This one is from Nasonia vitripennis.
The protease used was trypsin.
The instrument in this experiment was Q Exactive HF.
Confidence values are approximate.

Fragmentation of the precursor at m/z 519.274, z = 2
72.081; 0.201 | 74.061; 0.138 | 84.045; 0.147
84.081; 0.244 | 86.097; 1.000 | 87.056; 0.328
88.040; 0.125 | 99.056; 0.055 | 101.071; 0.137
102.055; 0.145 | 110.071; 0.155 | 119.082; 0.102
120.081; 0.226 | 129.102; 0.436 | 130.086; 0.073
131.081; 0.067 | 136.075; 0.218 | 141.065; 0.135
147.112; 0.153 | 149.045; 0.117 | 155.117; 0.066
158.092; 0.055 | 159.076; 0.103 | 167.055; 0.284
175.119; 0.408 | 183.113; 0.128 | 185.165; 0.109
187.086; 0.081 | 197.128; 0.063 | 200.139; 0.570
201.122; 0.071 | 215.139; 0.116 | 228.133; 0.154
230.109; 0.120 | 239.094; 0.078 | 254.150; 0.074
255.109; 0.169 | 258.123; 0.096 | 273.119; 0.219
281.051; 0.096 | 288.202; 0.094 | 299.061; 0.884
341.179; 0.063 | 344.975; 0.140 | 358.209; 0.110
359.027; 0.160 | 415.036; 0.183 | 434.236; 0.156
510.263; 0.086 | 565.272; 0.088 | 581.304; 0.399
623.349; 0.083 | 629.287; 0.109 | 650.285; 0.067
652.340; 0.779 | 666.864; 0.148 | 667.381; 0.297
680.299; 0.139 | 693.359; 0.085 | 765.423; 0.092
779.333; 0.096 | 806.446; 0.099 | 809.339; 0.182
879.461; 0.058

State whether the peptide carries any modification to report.
None.

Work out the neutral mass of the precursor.
The expression (m/z − 1.00728) × 2 evaluates to 1036.533 Da.

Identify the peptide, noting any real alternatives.
GTNIAFSATR [0.99]

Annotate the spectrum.
y1 175.119, y4 434.236, y5 581.304, y6 652.340, y7 765.423, y8 879.461, b2 159.076, b3 273.119, y1-NH3 158.092, b2-H2O 141.065, b3-H2O 255.109, a2 131.081, precursor-H2O++ 510.263, imm(T) 74.061, imm(L/I) 86.097, imm(N) 87.056, imm(F) 120.081

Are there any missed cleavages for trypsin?
Missed cleavages: none.

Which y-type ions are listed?
y1, y4, y5, y6, y7 and y8.

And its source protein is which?
PBZ-type domain-containing protein (A0A7M7LJQ6), residues 506 to 515; it is shared, with other genes numbering 1.